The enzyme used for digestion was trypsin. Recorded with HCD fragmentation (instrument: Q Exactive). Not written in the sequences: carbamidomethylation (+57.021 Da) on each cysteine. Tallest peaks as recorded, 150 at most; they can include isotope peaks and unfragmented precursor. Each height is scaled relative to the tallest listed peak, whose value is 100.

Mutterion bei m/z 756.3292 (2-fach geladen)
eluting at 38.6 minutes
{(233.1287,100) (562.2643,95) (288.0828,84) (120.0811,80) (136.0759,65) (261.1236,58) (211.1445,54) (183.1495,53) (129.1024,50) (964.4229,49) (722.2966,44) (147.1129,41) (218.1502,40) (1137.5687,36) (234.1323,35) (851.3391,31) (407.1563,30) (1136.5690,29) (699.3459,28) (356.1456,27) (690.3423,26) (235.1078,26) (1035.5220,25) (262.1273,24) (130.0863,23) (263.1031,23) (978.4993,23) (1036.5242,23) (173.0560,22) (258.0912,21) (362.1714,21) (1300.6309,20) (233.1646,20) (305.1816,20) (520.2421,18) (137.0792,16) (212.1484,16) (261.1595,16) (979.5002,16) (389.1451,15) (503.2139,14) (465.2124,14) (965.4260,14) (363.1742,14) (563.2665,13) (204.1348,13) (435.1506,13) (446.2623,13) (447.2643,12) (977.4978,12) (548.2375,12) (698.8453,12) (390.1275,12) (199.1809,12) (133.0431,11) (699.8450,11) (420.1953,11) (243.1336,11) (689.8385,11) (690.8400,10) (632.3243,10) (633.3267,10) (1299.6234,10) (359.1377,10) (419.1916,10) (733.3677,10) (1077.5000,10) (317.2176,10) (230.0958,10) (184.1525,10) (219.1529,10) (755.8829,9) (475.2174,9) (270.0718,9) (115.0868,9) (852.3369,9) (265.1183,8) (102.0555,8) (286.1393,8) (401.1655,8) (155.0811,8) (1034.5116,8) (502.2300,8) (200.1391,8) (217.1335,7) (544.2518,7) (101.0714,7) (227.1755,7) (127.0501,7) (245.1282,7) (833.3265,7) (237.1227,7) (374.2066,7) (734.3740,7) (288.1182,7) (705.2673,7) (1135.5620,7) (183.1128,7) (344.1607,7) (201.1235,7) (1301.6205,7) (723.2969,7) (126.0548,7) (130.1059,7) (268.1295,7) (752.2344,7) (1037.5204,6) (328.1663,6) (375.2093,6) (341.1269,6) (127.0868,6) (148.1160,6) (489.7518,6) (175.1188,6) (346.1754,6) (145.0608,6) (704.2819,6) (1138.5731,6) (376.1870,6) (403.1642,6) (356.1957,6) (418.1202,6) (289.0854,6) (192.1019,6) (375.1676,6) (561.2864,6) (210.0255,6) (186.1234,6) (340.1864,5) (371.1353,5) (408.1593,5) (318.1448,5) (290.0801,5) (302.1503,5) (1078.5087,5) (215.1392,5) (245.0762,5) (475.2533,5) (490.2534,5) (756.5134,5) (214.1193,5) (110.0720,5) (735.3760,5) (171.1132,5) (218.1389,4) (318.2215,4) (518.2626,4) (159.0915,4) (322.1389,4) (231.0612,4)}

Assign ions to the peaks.
102.0555 = Imm-E, 120.0811 = Imm-F, 129.1024 = y1-H2O, 130.0863 = y1-NH3, 130.1059 = y1-H2O isotope, 133.0431 = Imm-C(cam), 145.0608 = a2, 147.1129 = y1, 148.1160 = y1 isotope, 173.0560 = b2, 186.1234 = y2-H2O, 204.1348 = y2, 270.0718 = b3-H2O, 288.0828 = b3, 289.0854 = b3 isotope, 305.1816 = y3, 341.1269 = PCT-H2O internal, 359.1377 = PCT internal, 376.1870 = DFL internal, 403.1642 = LEC internal, 407.1563 = a4, 408.1593 = a4 isotope, 418.1202 = CPC internal, 435.1506 = b4, 465.2124 = y4, 520.2421 = a5, 544.2518 = y5-H2O, 548.2375 = b5, 562.2643 = y5, 563.2665 = y5 isotope, 704.2819 = y6-H2O, 705.2673 = y6-NH3, 722.2966 = y6, 723.2969 = y6 isotope, 833.3265 = y7-H2O, 851.3391 = y7, 852.3369 = y7 isotope, 964.4229 = y8, 965.4260 = y8 isotope, 1077.5000 = y9, 1078.5087 = y9 isotope

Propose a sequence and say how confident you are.
GDDFLLECPCTGK [firm, 99%]